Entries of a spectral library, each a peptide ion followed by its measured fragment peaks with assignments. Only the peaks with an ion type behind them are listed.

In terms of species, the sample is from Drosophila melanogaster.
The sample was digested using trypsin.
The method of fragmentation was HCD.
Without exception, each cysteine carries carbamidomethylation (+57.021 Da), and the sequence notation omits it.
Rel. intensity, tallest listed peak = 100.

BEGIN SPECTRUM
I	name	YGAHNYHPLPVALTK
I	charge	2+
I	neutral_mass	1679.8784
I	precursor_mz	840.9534
mz,RelativeIntensity,annotation
110.072,42,imm. H
129.103,77,y1-H2O
130.087,17,y1-NH3
136.076,10,imm. Y
147.113,46,y1
169.134,13,int. PV-CO
197.129,12,int. PV
215.140,12,int. LT
230.151,21,y2-H2O
248.162,57,y2
252.110,9,int. HN
268.167,35,int. PVA
361.245,32,y3
401.194,23,a4
415.173,12,int. HNY
429.190,28,b4
432.283,40,y4
478.305,9,int. PLPVA
526.207,12,b5-NH3
527.250,14,b9(2+)
527.751,14,b9(2+) M+1
543.233,39,b5
591.385,10,int. PLPVAL
625.312,23,b11(2+)
628.405,72,y6
660.828,20,b12(2+)
678.302,14,a6
689.273,10,b6-NH3
706.297,47,b6
815.360,32,a7
831.943,9,p-H2O(2+)
838.543,100,y8
843.355,82,b7
957.590,12,y9-H2O
975.604,46,y9
1025.500,18,a9
1053.497,68,b9
1138.665,21,y10
1249.612,20,b11
1252.706,27,y11
1320.652,24,b12
1433.734,15,b13
END SPECTRUM
Confidence: 99%

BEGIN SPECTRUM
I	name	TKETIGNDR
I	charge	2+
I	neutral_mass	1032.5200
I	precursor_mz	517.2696
mz,RelativeIntensity,annotation
158.093,2,y1-NH3
175.120,15,y1
212.140,6,b2-H2O
213.125,3,b2-NH3
230.151,26,b2
290.147,2,y2
341.184,7,b3-H2O
359.194,16,b3
460.242,3,b4
461.213,25,y4
466.747,7,y8(2+)
574.296,16,y5
675.346,45,y6
786.376,15,y7-H2O
804.389,100,y7
END SPECTRUM
Confidence: 99%

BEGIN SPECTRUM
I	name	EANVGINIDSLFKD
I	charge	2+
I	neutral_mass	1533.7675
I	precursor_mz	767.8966
mz,RelativeIntensity,annotation
102.056,14,a1
120.082,88,imm. F
173.093,12,a2
183.077,26,b2-H2O
201.088,16,b2
262.140,24,y2
297.120,71,b3-H2O
315.131,68,b3
396.191,26,b4-H2O
409.211,23,y3
453.211,20,b5-H2O
609.327,21,y5
724.355,19,y6
951.485,50,y8
1064.565,14,y9
1121.589,100,y10
1220.651,13,y11
END SPECTRUM
Confidence: 99%

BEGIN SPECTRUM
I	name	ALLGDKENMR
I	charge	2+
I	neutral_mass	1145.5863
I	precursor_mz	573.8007
mz,RelativeIntensity,annotation
143.119,8,int. LG-CO
157.134,88,a2
158.093,7,y1-NH3
171.114,20,int. LG
175.120,39,y1
185.129,66,b2
199.182,13,int. LL-CO
227.176,8,int. LL
258.146,8,int. KE
286.142,11,int. LGD
403.175,6,y3-NH3
420.205,14,y3
425.200,15,y7(2+)
481.741,28,y8(2+)
549.248,23,y4
677.344,52,y5
792.373,20,y6
832.367,8,y7-NH3
849.394,100,y7
962.477,79,y8
END SPECTRUM
Confidence: 99%

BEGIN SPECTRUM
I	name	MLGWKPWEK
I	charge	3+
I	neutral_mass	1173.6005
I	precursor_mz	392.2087
mz,RelativeIntensity,annotation
104.054,63,imm. M
129.103,100,y1-H2O
130.087,17,y1-NH3
143.118,5,int. LG-CO
147.113,30,y1
159.092,25,imm. W
171.114,4,int. LG
216.114,25,int. GW-CO
217.138,74,a2
244.109,13,int. GW
245.133,6,b2
258.146,15,y2-H2O
276.156,16,y2
284.140,19,b3-H2O
315.182,5,int. WK
316.131,3,int. WE
357.192,3,b6(2+)
412.236,4,int. WKP
413.183,21,int. PWE
437.237,3,y6(2+)
462.236,12,y3
465.748,6,y7(2+)
522.289,4,y8(2+)
541.279,10,y4-H2O
559.290,78,y4
669.374,10,y5-H2O
687.385,34,y5
873.465,3,y6
930.488,8,y7
END SPECTRUM
Confidence: 99%